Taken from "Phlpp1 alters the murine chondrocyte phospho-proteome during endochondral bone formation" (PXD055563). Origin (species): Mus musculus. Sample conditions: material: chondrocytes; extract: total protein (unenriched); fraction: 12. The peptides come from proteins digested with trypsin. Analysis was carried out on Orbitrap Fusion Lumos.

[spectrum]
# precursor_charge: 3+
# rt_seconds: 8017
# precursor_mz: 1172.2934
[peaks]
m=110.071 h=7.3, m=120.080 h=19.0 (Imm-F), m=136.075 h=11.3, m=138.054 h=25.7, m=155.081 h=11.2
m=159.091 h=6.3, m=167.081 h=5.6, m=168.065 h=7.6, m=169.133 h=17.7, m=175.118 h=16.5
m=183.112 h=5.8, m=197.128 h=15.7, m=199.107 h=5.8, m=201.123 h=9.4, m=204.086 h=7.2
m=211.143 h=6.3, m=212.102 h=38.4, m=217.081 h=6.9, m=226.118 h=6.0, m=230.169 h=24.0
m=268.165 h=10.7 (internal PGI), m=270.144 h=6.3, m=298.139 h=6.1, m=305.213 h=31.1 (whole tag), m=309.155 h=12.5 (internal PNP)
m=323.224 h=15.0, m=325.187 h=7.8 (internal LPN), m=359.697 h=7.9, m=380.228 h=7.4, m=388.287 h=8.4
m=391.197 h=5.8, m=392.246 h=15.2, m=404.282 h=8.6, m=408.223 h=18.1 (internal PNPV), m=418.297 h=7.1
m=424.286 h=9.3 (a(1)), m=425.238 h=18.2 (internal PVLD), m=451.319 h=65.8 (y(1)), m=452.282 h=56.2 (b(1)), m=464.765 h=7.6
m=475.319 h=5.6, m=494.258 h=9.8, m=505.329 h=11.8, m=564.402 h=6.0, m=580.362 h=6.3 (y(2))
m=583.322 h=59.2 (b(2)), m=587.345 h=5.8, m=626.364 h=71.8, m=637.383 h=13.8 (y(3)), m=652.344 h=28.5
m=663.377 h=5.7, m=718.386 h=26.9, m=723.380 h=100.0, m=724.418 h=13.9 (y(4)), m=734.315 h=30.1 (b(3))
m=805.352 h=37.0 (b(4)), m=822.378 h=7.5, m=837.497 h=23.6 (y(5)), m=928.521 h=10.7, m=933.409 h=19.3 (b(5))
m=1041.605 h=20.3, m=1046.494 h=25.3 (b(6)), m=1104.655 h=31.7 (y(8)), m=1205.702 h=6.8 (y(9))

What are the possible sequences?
{"[TMTpro]-FMC[Trioxidation]AQLPNPVLDSISIIDTPGILSGEK[TMTpro]": "fairly high, 90%"}

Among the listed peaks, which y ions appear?
y1, y2, y3, y4, y5, y8 and y9.

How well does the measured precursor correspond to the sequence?
m/z (calc) = 1172.2938; error = -0.3 ppm.